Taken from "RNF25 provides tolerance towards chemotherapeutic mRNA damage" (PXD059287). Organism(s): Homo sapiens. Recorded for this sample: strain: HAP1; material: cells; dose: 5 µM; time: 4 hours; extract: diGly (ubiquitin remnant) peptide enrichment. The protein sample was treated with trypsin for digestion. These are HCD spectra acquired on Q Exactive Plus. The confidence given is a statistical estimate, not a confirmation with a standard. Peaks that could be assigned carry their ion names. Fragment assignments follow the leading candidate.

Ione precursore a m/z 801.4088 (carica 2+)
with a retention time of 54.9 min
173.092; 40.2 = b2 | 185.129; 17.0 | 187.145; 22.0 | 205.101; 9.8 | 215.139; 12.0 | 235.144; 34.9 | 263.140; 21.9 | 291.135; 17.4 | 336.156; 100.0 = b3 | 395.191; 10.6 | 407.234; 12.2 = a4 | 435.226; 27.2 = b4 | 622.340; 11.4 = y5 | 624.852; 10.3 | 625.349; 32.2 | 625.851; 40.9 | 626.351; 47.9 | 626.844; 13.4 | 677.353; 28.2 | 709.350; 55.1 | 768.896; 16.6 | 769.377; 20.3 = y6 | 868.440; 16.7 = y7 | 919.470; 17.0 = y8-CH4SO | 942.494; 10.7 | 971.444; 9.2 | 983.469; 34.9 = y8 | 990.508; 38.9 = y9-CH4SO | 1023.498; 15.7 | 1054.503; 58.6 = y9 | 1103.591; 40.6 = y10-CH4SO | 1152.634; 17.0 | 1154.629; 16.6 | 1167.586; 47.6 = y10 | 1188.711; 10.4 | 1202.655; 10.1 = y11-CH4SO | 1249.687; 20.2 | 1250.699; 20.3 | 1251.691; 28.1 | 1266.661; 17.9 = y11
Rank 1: TAYVLADVM[Oxidation]DDQLK[Label:2H(4)]
Certainty: almost certain
Calculated monoisotopic mass: 1600.7956 Da; Precursor error: +4.6 ppm; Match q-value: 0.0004; Source protein: Protein virilizer homolog (VIRMA, Q69YN4); Protein positions: 1516-1529; Taxon: Homo sapiens